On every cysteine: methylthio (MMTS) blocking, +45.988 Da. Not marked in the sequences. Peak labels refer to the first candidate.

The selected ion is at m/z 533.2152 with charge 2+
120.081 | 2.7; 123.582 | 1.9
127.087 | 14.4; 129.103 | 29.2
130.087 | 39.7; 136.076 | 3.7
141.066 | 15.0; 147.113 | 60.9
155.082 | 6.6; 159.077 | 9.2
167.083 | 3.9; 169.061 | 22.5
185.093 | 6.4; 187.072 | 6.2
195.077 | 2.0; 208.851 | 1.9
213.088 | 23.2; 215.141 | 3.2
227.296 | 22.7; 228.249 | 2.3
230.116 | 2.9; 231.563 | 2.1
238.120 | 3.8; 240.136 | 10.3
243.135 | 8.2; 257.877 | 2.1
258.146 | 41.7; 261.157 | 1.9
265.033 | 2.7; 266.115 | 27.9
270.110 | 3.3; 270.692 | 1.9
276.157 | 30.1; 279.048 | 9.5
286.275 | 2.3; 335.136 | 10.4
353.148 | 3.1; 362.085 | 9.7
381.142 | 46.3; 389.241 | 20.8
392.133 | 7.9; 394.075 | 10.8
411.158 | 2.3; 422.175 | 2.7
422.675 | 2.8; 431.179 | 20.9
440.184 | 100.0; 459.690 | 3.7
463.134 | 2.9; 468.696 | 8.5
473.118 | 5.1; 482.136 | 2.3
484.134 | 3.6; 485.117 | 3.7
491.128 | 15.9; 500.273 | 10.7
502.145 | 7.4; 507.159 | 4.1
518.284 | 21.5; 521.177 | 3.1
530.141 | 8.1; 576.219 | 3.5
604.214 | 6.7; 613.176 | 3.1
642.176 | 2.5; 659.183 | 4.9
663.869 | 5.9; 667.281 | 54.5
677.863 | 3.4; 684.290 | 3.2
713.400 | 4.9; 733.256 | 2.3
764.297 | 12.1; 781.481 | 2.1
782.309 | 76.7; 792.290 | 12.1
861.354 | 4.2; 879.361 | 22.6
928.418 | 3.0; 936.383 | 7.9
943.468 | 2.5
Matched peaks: y1 147.11 | y2 276.16 | y3 389.24 | y4 518.28 | y5 667.28 | y6 782.31 | y7 879.36 | y7(2+) 440.18 | y8 936.38 | y8(2+) 468.70 | b2 187.07 | y1-18 129.10 | y1-17 130.09 | y2-18 258.15 | y4-18 500.27 | y6-18 764.30 | y7-18 861.35 | y7-18(2+) 431.18 | y8-18(2+) 459.69 | b2-18 169.06 | b3-18 266.12 | b4-18 381.14 | b5-18 530.14 | b6-18 659.18 | a2 159.08 | GP-28 internal 127.09 | GP internal 155.08 | PD-28 internal 185.09 | PD internal 213.09 | EL-28 internal 215.14 | EL internal 243.14 | DC internal 265.03 | GPD internal 270.11 | CE internal 279.05 | PDC internal 362.09 | CEL internal 392.13 | DCE internal 394.08 | PDCE internal 491.13 | DCEL internal 507.16 | CELE internal 521.18 | PDCEL internal 604.21 | PDCELE internal 733.26
Possible sequences:
- EGPDCELEK (prob. 0.99)
Modified residues: only the fixed ones; Monoisotopic mass: 1064.4154 Da; Share of listed intensity explained: 83%; Precursor neutral mass: 1064.416 Da; Residues the ladder does not order: none

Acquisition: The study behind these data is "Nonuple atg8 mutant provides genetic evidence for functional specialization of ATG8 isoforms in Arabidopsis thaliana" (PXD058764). In terms of species, the sample is from Arabidopsis thaliana. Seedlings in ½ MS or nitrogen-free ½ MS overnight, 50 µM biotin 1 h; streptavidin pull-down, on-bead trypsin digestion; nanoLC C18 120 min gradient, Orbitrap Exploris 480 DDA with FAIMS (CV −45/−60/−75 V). The digest was prepared with trypsin. Run on Orbitrap Exploris 480, fragmented with HCD.